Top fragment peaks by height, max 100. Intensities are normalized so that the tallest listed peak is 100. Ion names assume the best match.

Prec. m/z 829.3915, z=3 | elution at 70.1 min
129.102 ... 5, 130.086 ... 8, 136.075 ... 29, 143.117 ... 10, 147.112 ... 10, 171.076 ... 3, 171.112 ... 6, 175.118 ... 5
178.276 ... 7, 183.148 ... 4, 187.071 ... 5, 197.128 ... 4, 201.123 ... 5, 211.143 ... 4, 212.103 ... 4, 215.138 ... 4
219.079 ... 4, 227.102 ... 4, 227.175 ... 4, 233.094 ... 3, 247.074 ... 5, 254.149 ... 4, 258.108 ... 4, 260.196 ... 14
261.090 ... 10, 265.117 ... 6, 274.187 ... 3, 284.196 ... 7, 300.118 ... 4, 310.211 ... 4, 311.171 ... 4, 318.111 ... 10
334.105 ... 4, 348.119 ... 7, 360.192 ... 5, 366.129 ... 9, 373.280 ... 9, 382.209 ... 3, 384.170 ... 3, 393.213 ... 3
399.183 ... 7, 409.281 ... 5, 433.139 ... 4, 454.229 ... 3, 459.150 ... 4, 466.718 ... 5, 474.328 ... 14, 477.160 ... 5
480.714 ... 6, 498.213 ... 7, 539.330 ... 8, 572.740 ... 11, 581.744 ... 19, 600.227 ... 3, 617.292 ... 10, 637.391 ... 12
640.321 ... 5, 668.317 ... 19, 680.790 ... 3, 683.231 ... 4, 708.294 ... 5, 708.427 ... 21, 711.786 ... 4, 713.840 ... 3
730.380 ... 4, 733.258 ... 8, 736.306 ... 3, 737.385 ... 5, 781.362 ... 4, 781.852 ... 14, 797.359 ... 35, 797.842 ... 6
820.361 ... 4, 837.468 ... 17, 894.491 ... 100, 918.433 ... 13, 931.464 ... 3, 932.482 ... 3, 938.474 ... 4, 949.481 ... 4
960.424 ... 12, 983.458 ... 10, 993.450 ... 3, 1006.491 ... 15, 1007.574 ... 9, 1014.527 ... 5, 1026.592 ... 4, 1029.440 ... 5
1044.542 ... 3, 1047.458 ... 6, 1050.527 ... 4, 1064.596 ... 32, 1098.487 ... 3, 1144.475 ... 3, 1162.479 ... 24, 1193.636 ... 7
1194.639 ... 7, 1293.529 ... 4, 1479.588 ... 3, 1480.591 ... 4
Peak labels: 147.112 is y1 +K | 260.196 is y2 +L | 373.280 is y3 +I | 474.328 is y4 +T | 637.391 is y5 +Y | 708.427 is y6 +A | 837.468 is y7 +E | 894.491 is y8 +G | 1007.574 is y9 +I | 1064.596 is y10 +G | 1193.636 is y11 +E | 384.170 is b3 +M(+15.99)VH | 498.213 is b4 +N | 668.317 is b6 +GI | 797.359 is b7 +E | 399.183 is b7^2 | 960.424 is b8 +Y | 480.714 is b8^2 | 1047.458 is b9 +S | 1162.479 is b10 +D | 581.744 is b10^2 | 1293.529 is b11 +M | 711.786 is b12^2 +E | 1479.588 is b13 +G | 129.102 is y1-H2O | 130.086 is y1-NH3 | 983.458 is b9-CH4SO | 1029.440 is b9-H2O | 1098.487 is b10-CH4SO | 1144.475 is b10-H2O | 572.740 is b10-H2O^2 | 640.321 is a6 | 143.117 is GI-CO internal | 171.112 is GI internal | 187.071 is EG internal | 197.128 is TI-H2O internal | 215.138 is TI internal | 219.079 is DM-CO internal | 227.175 is IL internal | 233.094 is ME-CO internal | 247.074 is DM internal | 258.108 is GEA internal | 261.090 is ME internal | 265.117 is YT internal | 318.111 is MEG internal | 334.105 is SDM internal | 348.119 is YSD-H2O internal | 366.129 is YSD internal | 433.139 is DMEG internal | 136.075 is imm. Y | 1194.639 is y11+i | 1480.591 is b13+i
Match: M(+15.99)VHNGIEYSDMEGIGEAYTILK [0.98]
Formula: C108H168N26O37S2; Error: +0.9 ppm; Share of listed intensity explained: 71%; Observed mass: 2485.153 Da

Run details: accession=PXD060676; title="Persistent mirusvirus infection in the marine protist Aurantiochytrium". Sample details: organism: Aurantiochytrium limacinum; strain: ATCC MYA-1381. For digestion, trypsin was used. Precursors were fragmented using HCD; instrument: Orbitrap Fusion Lumos.